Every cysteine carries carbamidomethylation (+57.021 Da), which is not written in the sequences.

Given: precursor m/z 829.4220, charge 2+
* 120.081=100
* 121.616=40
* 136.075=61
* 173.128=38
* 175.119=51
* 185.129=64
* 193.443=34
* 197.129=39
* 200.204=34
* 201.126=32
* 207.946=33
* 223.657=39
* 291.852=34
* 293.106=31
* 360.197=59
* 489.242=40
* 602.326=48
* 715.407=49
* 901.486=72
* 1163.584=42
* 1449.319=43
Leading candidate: ALFYDFWIIGDAAR
Assignment confidence: 99%
Could also be: nothing close
PTMs: none | Elemental formula: C81H112N18O20 | Theoretical neutral mass: 1656.8300 Da | Precursor error: -0.4 ppm | Explained intensity: 54% | Protein: Alpha-mannosidase (ASPBRDRAFT_115517, A0A1L9UVH3) | Residues: 209-222 | Precursor neutral mass: 1656.829 Da
Peak labels: 175.119 y1 +R, 489.242 y5, 602.326 y6 +I, 715.407 y7 +I, 901.486 y8 +W, 1163.584 y10 +DF, 185.129 b2 +AL, 120.081 imm. F, 136.075 imm. Y

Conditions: Organism(s): Aspergillus brasiliensis CBS 101740. Sample conditions: strain: CBS 101740; material: conidia; treatment: untreated control; dose: 0 J/cm2. The protease used was trypsin. The spectra were recorded on Q Exactive HF.